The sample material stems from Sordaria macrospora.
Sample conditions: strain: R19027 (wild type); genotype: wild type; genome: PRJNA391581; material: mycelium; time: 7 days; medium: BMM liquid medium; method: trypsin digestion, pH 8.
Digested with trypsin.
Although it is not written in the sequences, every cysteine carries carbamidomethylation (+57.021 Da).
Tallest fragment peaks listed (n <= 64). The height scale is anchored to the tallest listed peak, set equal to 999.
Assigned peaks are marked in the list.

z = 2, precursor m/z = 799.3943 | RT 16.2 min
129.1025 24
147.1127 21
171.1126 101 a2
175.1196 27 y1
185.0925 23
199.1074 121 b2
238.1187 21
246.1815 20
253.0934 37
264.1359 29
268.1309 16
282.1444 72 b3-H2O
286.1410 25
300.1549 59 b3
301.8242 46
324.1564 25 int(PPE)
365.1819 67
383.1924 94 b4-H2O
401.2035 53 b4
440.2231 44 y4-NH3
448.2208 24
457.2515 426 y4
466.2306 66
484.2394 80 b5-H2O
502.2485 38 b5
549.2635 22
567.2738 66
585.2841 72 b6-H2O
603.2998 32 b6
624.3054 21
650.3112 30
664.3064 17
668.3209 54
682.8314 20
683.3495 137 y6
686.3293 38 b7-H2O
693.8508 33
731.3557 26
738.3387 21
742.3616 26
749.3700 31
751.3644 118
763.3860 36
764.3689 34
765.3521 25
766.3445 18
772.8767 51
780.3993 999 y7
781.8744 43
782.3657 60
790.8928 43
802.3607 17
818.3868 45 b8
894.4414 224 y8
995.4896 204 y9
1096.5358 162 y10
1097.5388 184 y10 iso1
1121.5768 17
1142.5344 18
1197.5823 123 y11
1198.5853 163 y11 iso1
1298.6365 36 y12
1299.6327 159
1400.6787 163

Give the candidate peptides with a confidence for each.
TPTTTTTNPPEPGQR
Posterior probability: 0.99

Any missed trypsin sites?
Zero missed sites.

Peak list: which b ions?
b2, b3, b4, b5, b6 and b8.